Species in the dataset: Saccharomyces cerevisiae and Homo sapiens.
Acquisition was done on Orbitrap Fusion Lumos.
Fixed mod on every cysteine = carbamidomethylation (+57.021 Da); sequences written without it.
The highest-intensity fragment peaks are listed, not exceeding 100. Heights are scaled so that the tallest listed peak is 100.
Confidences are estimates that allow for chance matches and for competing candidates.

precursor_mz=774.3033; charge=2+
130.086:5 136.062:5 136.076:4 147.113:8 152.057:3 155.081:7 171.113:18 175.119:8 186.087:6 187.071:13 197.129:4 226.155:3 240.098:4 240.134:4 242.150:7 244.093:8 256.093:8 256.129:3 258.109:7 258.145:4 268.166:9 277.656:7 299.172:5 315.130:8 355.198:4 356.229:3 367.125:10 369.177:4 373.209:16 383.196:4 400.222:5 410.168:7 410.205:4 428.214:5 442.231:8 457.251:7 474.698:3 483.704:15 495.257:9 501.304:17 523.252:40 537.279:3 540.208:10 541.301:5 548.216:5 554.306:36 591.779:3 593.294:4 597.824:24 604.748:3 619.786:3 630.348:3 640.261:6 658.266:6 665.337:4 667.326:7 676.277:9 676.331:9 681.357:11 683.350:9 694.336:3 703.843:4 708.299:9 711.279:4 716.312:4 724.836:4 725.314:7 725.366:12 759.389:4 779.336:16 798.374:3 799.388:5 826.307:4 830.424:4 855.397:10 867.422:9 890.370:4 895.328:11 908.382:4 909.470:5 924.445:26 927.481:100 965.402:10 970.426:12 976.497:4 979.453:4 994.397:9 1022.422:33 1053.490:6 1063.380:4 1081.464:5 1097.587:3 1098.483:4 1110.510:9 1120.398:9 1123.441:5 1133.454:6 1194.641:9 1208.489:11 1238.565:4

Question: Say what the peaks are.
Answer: 147.113 y1 +K, 373.209 y3 +PE, 540.208 y4 +S[Phospho], 1063.380 y9, 1120.398 y10 +G, 171.113 b2 +LG, 242.150 b3 +A, 299.172 b4 +G, 428.214 b5 +E, 130.086 y1-NH3, 258.145 y2-H2O, 355.198 y3-H2O, 442.231 y4-H3PO4, 541.301 y5-H3PO4, 708.299 y6-H3PO4, 779.336 y7-H3PO4, 908.382 y8-H3PO4, 965.402 y9-H3PO4, 1022.422 y10-H3PO4, 1208.489 y12-H3PO4, 604.748 y12-H3PO4++, 640.261 y13-H3PO4++, 410.205 b5-H2O, 400.222 a5, 725.314 precursor-H3PO4++, 186.087 internal-GAG, 240.098 internal-AGE-H2O, 244.093 internal-GEG, 258.109 internal-AGE, 315.130 internal-GAGE

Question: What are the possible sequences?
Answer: {"LGAGEGGEAS[Phospho]VS[Phospho]PEK": 0.99}

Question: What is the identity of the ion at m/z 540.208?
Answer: Ion y4 is the peak at m/z 540.208: the last 4 residues (SPEK), charge 1+.